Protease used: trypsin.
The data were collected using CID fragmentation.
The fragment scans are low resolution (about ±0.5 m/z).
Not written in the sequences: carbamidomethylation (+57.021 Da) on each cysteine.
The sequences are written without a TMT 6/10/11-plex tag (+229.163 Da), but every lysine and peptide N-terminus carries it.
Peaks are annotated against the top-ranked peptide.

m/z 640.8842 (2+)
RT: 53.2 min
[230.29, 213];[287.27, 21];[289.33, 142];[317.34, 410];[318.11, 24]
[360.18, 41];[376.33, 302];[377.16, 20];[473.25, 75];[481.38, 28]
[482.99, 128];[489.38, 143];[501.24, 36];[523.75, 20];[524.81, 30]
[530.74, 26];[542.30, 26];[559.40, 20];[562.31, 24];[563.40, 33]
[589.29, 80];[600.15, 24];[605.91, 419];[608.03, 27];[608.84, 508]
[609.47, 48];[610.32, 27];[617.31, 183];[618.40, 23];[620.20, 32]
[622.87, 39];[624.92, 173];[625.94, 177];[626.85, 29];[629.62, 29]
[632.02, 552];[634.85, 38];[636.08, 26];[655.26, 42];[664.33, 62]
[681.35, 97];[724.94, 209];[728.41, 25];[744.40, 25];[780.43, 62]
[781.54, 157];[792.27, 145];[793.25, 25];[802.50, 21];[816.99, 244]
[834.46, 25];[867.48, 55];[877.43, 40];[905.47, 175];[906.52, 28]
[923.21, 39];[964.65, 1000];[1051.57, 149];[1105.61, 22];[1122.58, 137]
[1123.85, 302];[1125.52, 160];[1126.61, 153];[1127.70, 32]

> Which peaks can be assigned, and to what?
964.65 y6
632.02 parent-H2O^2+
317.34 b1
376.33 y1
617.31 y3
905.47 b6
792.27 b5
489.38 y2
289.33 a1
482.99 y6^2+
473.25 a3
664.33 b4
780.43 y4
867.48 y5
501.24 b3
906.52 b6 isotope
793.25 b5 isotope
618.40 y3 isotope
377.16 y1 isotope

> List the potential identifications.
SPSYQIK
Probability correct: 99%

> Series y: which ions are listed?
y1, y2, y3, y4, y5 and y6.